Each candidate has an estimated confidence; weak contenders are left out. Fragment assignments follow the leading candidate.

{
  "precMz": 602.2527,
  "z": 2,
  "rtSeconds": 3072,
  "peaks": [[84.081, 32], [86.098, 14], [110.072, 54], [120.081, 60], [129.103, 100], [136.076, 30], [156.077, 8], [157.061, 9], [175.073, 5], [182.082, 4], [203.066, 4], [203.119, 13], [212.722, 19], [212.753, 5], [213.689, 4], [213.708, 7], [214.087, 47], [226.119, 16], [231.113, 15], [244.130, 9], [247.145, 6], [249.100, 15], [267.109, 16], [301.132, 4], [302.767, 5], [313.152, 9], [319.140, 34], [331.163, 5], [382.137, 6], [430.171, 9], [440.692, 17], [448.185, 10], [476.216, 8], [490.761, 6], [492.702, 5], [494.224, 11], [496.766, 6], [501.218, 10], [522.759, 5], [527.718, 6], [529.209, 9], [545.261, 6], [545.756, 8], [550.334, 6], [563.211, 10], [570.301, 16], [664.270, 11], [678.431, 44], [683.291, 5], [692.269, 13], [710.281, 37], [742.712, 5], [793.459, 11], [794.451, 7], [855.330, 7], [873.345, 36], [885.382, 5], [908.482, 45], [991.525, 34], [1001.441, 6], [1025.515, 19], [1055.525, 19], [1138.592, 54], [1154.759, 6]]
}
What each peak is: imm. K-NH3 = 84.081 | imm. H = 110.072 | imm. F = 120.081 | imm. Y = 136.076 | a2 = 175.073 | y1 = 182.082 | b2 = 203.066 | y2-H2O = 301.132 | b3-H2O = 313.152 | y2 = 319.140 | b3 = 331.163 | int DEH = 382.137 | y3-H2O = 430.171 | y3 = 448.185 | b4-H2O = 476.216 | b4 = 494.224 | int FDEH = 529.209 | y4 = 563.211 | y5-H2O = 692.269 | y5 = 710.281 | y6-H2O = 855.330 | y6 = 873.345 | y7 = 1001.441
Hits:
#1 SDKYFDEHY - 0.99
Modified residues: none | Cleavages seen: 7 of 8 | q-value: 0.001 | From protein: Cyclin-dependent kinases regulatory subunit 2 (CKS2, P33552) | Observed mass: 1202.491 Da | Order taken from the database: S1-D2
Apparently also in the isolation window: FM[Oxidation]DDKRVYI (2+), giving y4 = 550.334 | y5 = 678.431 | y6 = 793.459 | y7 = 908.482 | y8 = 1055.525

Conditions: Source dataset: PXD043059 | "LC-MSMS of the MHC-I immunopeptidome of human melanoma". The sample was taken from Homo sapiens. The sample: extract: MHC class I immunoprecipitated peptides. No protease was used to prepare these peptides. MS/MS acquired on orbitrap.